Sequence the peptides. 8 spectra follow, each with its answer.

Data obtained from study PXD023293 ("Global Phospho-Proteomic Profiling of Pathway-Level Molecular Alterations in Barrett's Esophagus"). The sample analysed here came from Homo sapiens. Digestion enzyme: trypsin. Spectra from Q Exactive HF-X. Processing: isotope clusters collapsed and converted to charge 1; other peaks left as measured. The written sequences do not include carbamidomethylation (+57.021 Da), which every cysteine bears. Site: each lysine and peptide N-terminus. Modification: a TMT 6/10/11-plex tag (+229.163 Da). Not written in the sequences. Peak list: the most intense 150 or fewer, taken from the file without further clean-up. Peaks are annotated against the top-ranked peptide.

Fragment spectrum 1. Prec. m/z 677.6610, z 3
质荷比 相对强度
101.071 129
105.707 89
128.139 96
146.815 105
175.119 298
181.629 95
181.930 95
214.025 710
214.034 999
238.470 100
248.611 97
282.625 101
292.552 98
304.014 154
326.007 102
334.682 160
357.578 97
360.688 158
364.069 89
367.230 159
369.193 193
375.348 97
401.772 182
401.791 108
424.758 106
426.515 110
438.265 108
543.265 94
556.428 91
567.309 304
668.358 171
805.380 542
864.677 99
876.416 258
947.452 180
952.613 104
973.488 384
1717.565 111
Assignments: 101.071 -> Imm-Q; 128.139 -> reporter ion; 175.119 -> y1; 334.682 -> b4²⁺; 367.230 -> b1; 369.193 -> b5-H2O²⁺; 438.265 -> b2; 567.309 -> b3; 668.358 -> b4; 805.380 -> y7; 876.416 -> y8; 947.452 -> y9
Possible peptides:
1) HAETSSGGQAASSQEQAR: 0.90
Error: -0.2 ppm; Stretches of unproven order: S5-Q9, S12-A17

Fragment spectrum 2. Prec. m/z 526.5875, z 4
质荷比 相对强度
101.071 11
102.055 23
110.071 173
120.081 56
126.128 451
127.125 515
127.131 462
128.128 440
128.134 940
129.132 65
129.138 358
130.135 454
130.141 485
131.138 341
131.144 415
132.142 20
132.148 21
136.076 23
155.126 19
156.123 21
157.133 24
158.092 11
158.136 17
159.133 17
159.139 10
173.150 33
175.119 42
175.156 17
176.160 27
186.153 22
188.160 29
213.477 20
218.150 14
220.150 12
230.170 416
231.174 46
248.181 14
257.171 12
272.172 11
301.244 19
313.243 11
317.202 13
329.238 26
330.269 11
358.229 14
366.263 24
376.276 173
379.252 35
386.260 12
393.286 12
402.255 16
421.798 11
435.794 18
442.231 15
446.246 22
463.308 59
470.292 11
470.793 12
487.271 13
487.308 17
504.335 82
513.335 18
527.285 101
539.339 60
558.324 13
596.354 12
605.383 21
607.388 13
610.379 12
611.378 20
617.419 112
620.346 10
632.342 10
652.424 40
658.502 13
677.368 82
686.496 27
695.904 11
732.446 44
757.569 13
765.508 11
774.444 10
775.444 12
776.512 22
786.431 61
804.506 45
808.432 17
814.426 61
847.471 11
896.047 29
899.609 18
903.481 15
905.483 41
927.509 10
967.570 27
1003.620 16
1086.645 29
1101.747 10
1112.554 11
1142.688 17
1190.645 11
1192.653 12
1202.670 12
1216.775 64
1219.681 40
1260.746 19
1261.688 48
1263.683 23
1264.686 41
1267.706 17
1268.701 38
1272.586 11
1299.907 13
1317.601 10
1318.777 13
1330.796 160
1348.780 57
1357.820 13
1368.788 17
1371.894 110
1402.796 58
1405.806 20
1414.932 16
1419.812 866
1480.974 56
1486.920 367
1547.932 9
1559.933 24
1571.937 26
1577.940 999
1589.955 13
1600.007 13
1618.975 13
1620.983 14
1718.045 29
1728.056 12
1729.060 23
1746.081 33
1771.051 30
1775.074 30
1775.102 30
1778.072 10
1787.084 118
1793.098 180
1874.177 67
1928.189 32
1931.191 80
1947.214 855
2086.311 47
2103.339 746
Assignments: 101.071 -> Imm-Q; 126.128 -> reporter ion; 127.125 -> reporter ion; 127.131 -> reporter ion; 128.128 -> reporter ion; 128.134 -> reporter ion; 129.132 -> reporter ion; 129.138 -> reporter ion; 130.135 -> reporter ion; 130.141 -> reporter ion; 131.138 -> reporter ion; 131.144 -> reporter ion; 132.142 -> reporter ion iso1; 132.148 -> reporter ion iso1; 230.170 -> whole tag; 231.174 -> whole tag iso1; 301.244 -> a1; 329.238 -> b1; 376.276 -> y1; 393.286 -> b3²⁺; 487.308 -> y2-NH3; 504.335 -> y2; 617.419 -> y3; 658.502 -> a2; 686.496 -> b2; 732.446 -> y4; 757.569 -> a3; 847.471 -> y5; 899.609 -> b4; 1318.777 -> y7; 1371.894 -> b6; 1486.920 -> b7; 1600.007 -> b8; 1728.056 -> b9; 1729.060 -> b9 iso1; 1775.102 -> y9; 2103.339 -> parent
Possible peptides:
1) VKVNKDDIQK: 0.90
Error: -1.2 ppm; Stretches of unproven order: none

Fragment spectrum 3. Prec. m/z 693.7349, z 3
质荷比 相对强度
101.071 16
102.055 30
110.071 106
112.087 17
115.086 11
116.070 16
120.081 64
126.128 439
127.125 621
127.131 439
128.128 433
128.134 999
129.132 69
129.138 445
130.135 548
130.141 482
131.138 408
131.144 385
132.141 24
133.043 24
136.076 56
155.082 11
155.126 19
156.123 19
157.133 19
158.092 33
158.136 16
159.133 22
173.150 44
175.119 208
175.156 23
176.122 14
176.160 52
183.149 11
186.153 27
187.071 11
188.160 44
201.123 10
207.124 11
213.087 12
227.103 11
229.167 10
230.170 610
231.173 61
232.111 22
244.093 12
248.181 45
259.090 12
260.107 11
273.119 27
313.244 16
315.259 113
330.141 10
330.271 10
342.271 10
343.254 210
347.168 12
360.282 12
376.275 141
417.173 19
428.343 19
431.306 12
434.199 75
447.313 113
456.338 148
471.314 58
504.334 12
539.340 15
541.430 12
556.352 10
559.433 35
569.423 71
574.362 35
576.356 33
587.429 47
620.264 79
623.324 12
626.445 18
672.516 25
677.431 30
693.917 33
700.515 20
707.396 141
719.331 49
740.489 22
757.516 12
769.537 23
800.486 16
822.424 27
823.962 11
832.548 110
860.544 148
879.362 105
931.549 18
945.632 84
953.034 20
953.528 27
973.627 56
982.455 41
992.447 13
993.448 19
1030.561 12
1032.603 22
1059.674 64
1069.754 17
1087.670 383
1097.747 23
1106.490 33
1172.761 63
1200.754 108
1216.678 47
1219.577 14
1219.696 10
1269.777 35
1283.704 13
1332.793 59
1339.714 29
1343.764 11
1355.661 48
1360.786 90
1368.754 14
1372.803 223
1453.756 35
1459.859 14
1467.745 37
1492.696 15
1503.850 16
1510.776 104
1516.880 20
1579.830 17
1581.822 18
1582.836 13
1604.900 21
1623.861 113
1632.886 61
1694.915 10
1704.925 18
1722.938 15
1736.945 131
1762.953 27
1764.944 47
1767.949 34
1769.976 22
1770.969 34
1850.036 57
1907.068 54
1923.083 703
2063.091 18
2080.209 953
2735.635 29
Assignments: 102.055 -> Imm-E; 126.128 -> reporter ion; 127.125 -> reporter ion; 127.131 -> reporter ion; 128.128 -> reporter ion; 128.134 -> reporter ion; 129.132 -> reporter ion; 129.138 -> reporter ion; 130.135 -> reporter ion; 130.141 -> reporter ion; 131.138 -> reporter ion; 131.144 -> reporter ion; 132.141 -> reporter ion iso1; 133.043 -> Imm-C(cam); 230.170 -> whole tag; 231.173 -> whole tag iso1; 315.259 -> a1; 343.254 -> b1; 376.275 -> y1; 428.343 -> a2; 447.313 -> y2; 456.338 -> b2; 541.430 -> a3; 569.423 -> b3; 576.356 -> y3; 626.445 -> b4; 707.396 -> y4; 740.489 -> b5; 822.424 -> y5; 982.455 -> y6; 1069.754 -> a6; 1097.747 -> b6; 1339.714 -> y7; 1372.803 -> b8; 1453.756 -> y8; 1503.850 -> b9; 1510.776 -> y9; 1604.900 -> a10; 1623.861 -> y10; 1632.886 -> b10; 1736.945 -> y11
Possible peptides:
1) LLLGNKCDMEAK: 0.99
Error: -0.4 ppm; Stretches of unproven order: none

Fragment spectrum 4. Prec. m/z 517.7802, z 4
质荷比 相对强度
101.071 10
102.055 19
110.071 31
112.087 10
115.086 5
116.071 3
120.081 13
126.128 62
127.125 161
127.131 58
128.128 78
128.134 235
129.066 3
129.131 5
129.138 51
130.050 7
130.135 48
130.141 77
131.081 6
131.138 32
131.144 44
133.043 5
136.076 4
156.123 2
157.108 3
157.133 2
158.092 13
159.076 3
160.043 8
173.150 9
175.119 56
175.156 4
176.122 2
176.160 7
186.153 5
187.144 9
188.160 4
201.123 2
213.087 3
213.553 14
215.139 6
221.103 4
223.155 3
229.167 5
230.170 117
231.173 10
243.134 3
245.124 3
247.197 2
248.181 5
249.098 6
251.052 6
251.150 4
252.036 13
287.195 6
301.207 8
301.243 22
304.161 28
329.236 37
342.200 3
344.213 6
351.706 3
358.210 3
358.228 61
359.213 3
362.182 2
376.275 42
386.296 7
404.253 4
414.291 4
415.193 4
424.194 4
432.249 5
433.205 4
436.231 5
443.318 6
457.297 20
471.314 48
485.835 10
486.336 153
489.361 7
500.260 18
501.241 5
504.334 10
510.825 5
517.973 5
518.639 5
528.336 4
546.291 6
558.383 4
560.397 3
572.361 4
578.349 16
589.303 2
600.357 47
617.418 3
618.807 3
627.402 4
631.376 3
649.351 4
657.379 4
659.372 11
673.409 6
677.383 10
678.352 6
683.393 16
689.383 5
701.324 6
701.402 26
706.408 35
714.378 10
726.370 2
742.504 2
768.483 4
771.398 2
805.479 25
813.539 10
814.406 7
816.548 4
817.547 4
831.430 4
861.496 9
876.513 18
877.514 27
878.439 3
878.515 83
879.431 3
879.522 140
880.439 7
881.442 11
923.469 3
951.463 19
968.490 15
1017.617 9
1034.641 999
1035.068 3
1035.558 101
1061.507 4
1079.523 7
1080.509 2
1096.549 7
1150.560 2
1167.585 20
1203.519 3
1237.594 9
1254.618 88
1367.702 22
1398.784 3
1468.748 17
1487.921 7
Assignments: 101.071 -> Imm-Q; 102.055 -> Imm-E; 110.071 -> Imm-H; 112.087 -> Imm-R-NH3; 126.128 -> reporter ion; 127.125 -> reporter ion; 127.131 -> reporter ion; 128.128 -> reporter ion; 128.134 -> reporter ion; 129.131 -> reporter ion; 129.138 -> reporter ion; 130.135 -> reporter ion; 130.141 -> reporter ion; 131.138 -> reporter ion; 131.144 -> reporter ion; 157.108 -> y1-H2O; 158.092 -> y1-NH3; 175.119 -> y1; 176.122 -> y1 iso1; 230.170 -> whole tag; 231.173 -> whole tag iso1; 304.161 -> y2; 358.228 -> b1; 415.193 -> y3-H2O; 424.194 -> int(SAQH); 433.205 -> y3; 443.318 -> a2; 471.314 -> b2; 572.361 -> a3; 589.303 -> y4; 600.357 -> b3; 618.807 -> y10-H2O²⁺; 673.409 -> a4; 683.393 -> b4-H2O; 701.324 -> y5-NH3; 701.402 -> b4; 726.370 -> y12-NH3²⁺; 814.406 -> y6-NH3; 831.430 -> y6; 951.463 -> y7-NH3; 968.490 -> y7; 1079.523 -> y8-NH3; 1096.549 -> y8; 1150.560 -> y9-NH3; 1167.585 -> y9; 1237.594 -> y10-NH3; 1254.618 -> y10; 1367.702 -> y11; 1468.748 -> y12
Possible peptides:
1) QLETLSAQHLEREER: 0.99
Error: +0.3 ppm; Stretches of unproven order: L10-E11

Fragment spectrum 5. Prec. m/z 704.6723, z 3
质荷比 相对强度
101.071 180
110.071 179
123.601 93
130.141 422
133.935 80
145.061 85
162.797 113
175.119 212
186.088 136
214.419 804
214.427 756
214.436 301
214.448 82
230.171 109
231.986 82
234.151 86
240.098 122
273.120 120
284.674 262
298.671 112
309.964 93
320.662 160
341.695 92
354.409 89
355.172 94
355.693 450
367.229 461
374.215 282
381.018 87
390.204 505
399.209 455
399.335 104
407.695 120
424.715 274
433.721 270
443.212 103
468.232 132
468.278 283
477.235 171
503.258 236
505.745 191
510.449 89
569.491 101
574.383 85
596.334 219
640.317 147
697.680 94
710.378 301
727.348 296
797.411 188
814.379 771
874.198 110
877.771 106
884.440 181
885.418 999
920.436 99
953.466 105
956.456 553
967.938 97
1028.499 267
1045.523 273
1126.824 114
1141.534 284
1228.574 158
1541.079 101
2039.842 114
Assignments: 101.071 -> Imm-Q; 110.071 -> Imm-H; 130.141 -> reporter ion; 145.061 -> int(SG); 175.119 -> y1; 186.088 -> int(GQ); 230.171 -> whole tag; 273.120 -> int(SGQ); 298.671 -> b3²⁺; 320.662 -> y5²⁺; 355.172 -> y6-H2O²⁺; 355.693 -> b4²⁺; 367.229 -> b1; 374.215 -> y3; 390.204 -> b5-H2O²⁺; 399.209 -> b5²⁺; 407.695 -> y7²⁺; 433.721 -> b6-H2O²⁺; 443.212 -> y8²⁺; 468.278 -> b2; 477.235 -> b7-H2O²⁺; 503.258 -> y4; 505.745 -> b8-H2O²⁺; 596.334 -> b3; 640.317 -> y5; 710.378 -> b4; 727.348 -> y6; 797.411 -> b5; 814.379 -> y7; 884.440 -> b6; 885.418 -> y8; 953.466 -> b7-H2O; 956.456 -> y9; 1028.499 -> b8; 1141.534 -> y11; 1228.574 -> y12
Possible peptides:
1) HTQNSSSGQAASSHEQAR: 0.99
Error: +0.4 ppm; Stretches of unproven order: Q16-A17

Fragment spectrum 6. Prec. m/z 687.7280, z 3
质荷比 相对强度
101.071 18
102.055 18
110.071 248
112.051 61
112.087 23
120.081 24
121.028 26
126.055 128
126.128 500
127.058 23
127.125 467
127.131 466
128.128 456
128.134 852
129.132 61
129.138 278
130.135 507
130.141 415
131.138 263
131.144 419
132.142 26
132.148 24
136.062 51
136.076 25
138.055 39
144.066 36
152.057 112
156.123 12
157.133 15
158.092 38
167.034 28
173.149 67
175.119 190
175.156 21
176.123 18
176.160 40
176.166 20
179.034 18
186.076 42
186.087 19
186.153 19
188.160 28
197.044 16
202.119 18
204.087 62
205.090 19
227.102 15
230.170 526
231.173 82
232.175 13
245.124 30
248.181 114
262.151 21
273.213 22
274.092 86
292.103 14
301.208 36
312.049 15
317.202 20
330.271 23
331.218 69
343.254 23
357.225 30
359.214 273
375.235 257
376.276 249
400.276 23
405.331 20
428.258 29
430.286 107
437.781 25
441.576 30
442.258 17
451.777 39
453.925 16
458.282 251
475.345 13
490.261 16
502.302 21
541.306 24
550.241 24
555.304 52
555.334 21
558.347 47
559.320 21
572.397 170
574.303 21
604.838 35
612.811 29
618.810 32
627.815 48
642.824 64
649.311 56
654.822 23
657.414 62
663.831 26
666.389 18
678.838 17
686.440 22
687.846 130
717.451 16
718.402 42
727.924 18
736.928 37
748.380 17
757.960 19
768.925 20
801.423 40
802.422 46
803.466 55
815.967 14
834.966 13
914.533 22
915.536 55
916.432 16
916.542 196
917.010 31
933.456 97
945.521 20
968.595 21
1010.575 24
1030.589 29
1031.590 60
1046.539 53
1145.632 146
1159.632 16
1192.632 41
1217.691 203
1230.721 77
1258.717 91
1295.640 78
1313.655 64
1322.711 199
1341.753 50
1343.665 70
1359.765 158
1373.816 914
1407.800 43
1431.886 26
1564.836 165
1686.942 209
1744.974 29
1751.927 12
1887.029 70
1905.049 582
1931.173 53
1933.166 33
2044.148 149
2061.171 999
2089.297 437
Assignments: 102.055 -> Imm-E; 112.087 -> Imm-R-NH3; 126.128 -> reporter ion; 127.125 -> reporter ion; 127.131 -> reporter ion; 128.128 -> reporter ion; 128.134 -> reporter ion; 129.132 -> reporter ion; 129.138 -> reporter ion; 130.135 -> reporter ion; 130.141 -> reporter ion; 131.138 -> reporter ion; 131.144 -> reporter ion; 132.142 -> reporter ion iso1; 132.148 -> reporter ion iso1; 158.092 -> y1-NH3; 175.119 -> y1; 176.123 -> y1 iso1; 230.170 -> whole tag; 231.173 -> whole tag iso1; 232.175 -> whole tag iso2; 245.124 -> y2-NH3; 262.151 -> y2; 317.202 -> b1; 357.225 -> y3-H2O; 375.235 -> y3; 451.777 -> b4²⁺; 490.261 -> y4; 727.924 -> b9-H2O²⁺; 736.928 -> b9²⁺; 803.466 -> y7; 815.967 -> y12²⁺; 834.966 -> b11-H2O²⁺; 916.542 -> y8; 1030.589 -> y9; 1031.590 -> b5; 1145.632 -> b6; 1159.632 -> y10; 1230.721 -> a7; 1258.717 -> b7; 1341.753 -> b8-H2O; 1359.765 -> b8; 1686.942 -> b11; 1744.974 -> y13; 2061.171 -> parent
Possible peptides:
1) SNNKENITIVDISR: 0.99
Error: -0.5 ppm; Stretches of unproven order: N3-K4

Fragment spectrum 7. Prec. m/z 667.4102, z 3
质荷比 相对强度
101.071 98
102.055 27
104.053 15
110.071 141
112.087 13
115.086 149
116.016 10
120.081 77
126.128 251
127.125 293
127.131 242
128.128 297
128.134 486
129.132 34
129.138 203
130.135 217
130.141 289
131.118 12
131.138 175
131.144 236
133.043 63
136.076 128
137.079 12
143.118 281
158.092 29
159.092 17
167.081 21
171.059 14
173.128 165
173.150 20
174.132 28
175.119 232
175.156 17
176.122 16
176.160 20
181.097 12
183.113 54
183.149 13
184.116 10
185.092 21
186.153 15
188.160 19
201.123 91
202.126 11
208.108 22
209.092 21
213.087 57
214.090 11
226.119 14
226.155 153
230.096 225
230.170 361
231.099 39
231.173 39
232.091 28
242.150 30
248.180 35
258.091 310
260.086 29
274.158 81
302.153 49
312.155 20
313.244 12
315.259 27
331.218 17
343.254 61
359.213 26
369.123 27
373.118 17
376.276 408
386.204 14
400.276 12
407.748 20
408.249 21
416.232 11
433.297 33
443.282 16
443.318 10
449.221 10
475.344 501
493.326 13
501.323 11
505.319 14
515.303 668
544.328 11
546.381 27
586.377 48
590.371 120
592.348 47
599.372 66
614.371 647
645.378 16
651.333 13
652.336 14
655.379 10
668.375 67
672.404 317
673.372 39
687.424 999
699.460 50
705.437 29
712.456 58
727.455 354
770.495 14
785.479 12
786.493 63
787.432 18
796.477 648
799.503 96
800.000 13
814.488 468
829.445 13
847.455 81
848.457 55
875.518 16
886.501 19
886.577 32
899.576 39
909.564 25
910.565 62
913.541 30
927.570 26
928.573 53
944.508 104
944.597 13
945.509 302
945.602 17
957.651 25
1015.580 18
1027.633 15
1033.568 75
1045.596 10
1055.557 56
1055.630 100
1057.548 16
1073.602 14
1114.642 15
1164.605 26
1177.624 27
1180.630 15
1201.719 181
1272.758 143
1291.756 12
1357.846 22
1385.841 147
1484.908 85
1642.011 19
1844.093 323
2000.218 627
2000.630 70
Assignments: 102.055 -> Imm-E; 112.087 -> Imm-R-NH3; 126.128 -> reporter ion; 127.125 -> reporter ion; 127.131 -> reporter ion; 128.128 -> reporter ion; 128.134 -> reporter ion; 129.132 -> reporter ion; 129.138 -> reporter ion; 130.135 -> reporter ion; 130.141 -> reporter ion; 131.138 -> reporter ion; 131.144 -> reporter ion; 158.092 -> y1-NH3; 175.119 -> y1; 176.122 -> y1 iso1; 230.170 -> whole tag; 231.173 -> whole tag iso1; 331.218 -> a1; 359.213 -> b1; 386.204 -> y3-NH3; 416.232 -> b2; 493.326 -> b5²⁺; 501.323 -> a3; 727.455 -> y11-H2O²⁺; 799.503 -> y7; 886.577 -> b4; 1015.580 -> y9; 1114.642 -> y10; 1201.719 -> b7; 1272.758 -> b8; 1357.846 -> a9; 1385.841 -> b9; 1484.908 -> b10; 1642.011 -> y13; 2000.218 -> parent
Possible peptides:
1) EGLKVTDAIVLLDR: 0.90
Error: +0.2 ppm; Stretches of unproven order: L3-K4, T6-D7, L11-D13

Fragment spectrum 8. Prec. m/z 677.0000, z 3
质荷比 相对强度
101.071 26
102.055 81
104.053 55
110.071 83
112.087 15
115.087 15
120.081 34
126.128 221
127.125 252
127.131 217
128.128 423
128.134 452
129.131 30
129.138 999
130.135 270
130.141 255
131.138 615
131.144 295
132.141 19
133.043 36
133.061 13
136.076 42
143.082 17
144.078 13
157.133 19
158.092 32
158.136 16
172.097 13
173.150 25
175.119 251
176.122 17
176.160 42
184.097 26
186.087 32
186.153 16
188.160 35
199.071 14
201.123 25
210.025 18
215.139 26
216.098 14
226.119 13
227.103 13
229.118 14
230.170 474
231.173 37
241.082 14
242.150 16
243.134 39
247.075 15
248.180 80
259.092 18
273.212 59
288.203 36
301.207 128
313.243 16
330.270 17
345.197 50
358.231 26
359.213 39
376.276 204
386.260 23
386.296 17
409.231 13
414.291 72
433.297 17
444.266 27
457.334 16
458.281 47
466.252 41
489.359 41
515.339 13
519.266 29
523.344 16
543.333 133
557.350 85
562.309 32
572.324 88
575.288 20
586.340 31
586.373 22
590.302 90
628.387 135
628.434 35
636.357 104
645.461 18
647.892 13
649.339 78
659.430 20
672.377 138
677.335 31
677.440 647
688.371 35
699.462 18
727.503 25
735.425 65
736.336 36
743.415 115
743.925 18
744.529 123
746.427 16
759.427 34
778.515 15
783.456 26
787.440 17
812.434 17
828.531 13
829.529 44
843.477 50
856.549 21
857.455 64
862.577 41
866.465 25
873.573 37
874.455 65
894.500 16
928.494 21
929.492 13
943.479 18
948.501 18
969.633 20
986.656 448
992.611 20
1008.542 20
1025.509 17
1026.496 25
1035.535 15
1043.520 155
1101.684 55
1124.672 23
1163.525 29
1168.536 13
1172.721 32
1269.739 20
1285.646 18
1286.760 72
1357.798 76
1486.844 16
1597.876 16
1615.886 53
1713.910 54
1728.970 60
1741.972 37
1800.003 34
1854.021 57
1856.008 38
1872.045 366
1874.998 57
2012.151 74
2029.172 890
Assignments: 102.055 -> Imm-E; 104.053 -> Imm-M; 110.071 -> Imm-H; 112.087 -> Imm-R-NH3; 126.128 -> reporter ion; 127.125 -> reporter ion; 127.131 -> reporter ion; 128.128 -> reporter ion; 128.134 -> reporter ion; 129.131 -> reporter ion; 129.138 -> reporter ion; 130.135 -> reporter ion; 130.141 -> reporter ion; 131.138 -> reporter ion; 131.144 -> reporter ion; 132.141 -> reporter ion iso1; 133.043 -> Imm-C(cam); 158.092 -> y1-NH3; 175.119 -> y1; 176.122 -> y1 iso1; 230.170 -> whole tag; 231.173 -> whole tag iso1; 359.213 -> b1; 409.231 -> y3; 458.281 -> b2; 466.252 -> y4; 557.350 -> b3; 562.309 -> y5-NH3; 628.387 -> b4; 636.357 -> y6; 735.425 -> y7; 759.427 -> b5; 866.465 -> y8; 874.455 -> b6; 1163.525 -> b8
Possible peptides:
1) EVVAMDCEMVGLGPHR: 0.99
Error: -0.6 ppm; Stretches of unproven order: C7-E8, G11-L12, P14-H15